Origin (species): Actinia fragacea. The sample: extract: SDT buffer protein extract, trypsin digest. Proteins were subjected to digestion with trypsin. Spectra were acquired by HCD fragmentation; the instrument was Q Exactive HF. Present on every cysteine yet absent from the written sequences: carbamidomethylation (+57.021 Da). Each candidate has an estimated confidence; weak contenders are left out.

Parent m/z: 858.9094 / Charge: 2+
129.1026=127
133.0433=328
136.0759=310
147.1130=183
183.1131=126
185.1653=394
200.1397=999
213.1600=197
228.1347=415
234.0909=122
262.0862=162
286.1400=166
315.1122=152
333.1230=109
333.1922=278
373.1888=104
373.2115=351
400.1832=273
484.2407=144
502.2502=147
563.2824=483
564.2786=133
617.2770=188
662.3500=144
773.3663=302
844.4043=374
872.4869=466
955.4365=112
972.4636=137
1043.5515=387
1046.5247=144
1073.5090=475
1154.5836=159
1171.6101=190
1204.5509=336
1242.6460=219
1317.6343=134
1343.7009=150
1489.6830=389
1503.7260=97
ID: NIGDLMTQAGVDEPEK
Estimated probability: 99%
Bonds covered: 11 of 15 | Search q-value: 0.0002 | Source protein: Heat shock factor-binding protein 1 (LOC116299072, A0A6P8ICN9) | Residues: 59-74 | Observed mass: 1715.804 Da | Order taken from the database: N1-I2, G3-D4, G10-V11, P14-E15
Assignments: a2 = 200.1397; y10 = 1073.5090; b2 = 228.1347; y14 = 1489.6830; y8 = 844.4043; y3 = 373.2115; y11 = 1204.5509; y7 = 773.3663; b4 = 400.1832; y5 = 617.2770; y1 = 147.1130; internal IGD = 286.1400; y4 = 502.2502; y4-H2O = 484.2407; y9 = 972.4636; y12 = 1317.6343; y1-H2O = 129.1026; y9-NH3 = 955.4365
Probable second peptide in the scan: LVCTAQGNPLVTEWK [z=2] - b2 = 213.1600; y2 = 333.1922; b3 = 373.1888; y4 = 563.2824; y5 = 662.3500; y7 = 872.4869; y9 = 1043.5515; y10 = 1171.6101; y11 = 1242.6460; y12 = 1343.7009; y13 = 1503.7260